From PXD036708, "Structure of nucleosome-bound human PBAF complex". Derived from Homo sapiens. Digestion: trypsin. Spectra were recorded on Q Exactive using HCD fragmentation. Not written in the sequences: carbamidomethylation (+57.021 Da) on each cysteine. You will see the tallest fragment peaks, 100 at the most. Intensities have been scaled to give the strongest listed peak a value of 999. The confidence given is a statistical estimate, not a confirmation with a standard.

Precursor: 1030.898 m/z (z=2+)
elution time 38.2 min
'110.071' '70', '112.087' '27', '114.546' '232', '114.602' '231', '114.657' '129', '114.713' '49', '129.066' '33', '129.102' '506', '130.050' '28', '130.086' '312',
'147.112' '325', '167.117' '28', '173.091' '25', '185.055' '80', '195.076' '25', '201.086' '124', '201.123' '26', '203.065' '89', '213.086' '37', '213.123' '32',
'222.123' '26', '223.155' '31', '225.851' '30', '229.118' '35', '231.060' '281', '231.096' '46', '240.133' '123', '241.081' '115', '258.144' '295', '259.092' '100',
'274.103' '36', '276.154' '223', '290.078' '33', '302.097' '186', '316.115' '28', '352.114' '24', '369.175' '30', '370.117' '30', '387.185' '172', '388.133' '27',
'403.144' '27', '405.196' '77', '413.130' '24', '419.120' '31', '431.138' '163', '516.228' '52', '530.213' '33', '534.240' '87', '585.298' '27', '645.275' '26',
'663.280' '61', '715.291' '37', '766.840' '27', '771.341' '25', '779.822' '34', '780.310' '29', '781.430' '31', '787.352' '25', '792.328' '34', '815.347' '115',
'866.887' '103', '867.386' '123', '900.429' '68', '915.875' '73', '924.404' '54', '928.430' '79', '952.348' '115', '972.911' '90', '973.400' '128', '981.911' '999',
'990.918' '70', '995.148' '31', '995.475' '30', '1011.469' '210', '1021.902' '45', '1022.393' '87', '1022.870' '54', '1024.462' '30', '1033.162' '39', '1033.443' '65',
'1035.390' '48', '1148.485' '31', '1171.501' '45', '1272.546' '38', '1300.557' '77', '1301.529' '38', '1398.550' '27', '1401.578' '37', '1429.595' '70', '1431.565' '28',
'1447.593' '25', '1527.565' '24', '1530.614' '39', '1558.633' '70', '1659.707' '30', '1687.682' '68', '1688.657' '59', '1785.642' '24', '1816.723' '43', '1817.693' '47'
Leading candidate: DDAEVERLT[Phospho]CEEEEEK
Confidence in the match: confident, 99%
PTMs: phosphorylation on T9; Calculated mass: 2059.7929 Da; Intensity explained: 74%; Cleavages seen: 14 of 15; Neutral mass: 2059.781 Da; Stretches of unproven order: E6-R7
Identified fragments: 981.911 precursor-H3PO4++; 129.102 y1-H2O+; 147.112 y1+; 130.086 y1-NH3+; 258.144 y2-H2O+; 231.060 b2+; 276.154 y2+; 1011.469 b9-H3PO4+; 302.097 b3+; 387.185 y3-H2O+; 431.138 b4+; 973.400 y15++; 201.086 int. AE; 867.386 y14-H3PO4++ iso1; 241.081 int. EE-H2O; 815.347 b7+; 952.348 y7+; 866.887 y14-H3PO4++; 259.092 int. EE; 203.065 a2+; 534.240 y4+; 1022.393 precursor-NH3++; 928.430 b8+; 405.196 y3+; 1300.557 b11-H3PO4+; 915.875 y14++; 1558.633 b13-H3PO4+; 1429.595 b12-H3PO4+; 1687.682 b14-H3PO4+; 663.280 y5+; 924.404 y15-H3PO4++; 516.228 y4-H2O+; 1035.390 y8-H3PO4+; 231.096 int. EE-CO; 1171.501 b10-H3PO4+; 1021.902 precursor-H2O++; 1816.723 b15-H3PO4+; 715.291 b12-H3PO4++; 274.103 a3+; 229.118 int. EV; 792.328 y6+; 779.822 b13-H3PO4++; 290.078 int. CE; 530.213 b5+; 419.120 int. CEE; 1148.485 y9-H3PO4+; 316.115 int. DAE; 766.840 y12-H3PO4++; 112.087 immonium R-NH3; 388.133 int. EEE; 403.144 a4+; 645.275 y5-H2O+; 201.123 int. EV-CO; 787.352 a7+; 173.091 int. AE-CO; 1527.565 b12+; 1785.642 b14+; 413.130 b4-H2O+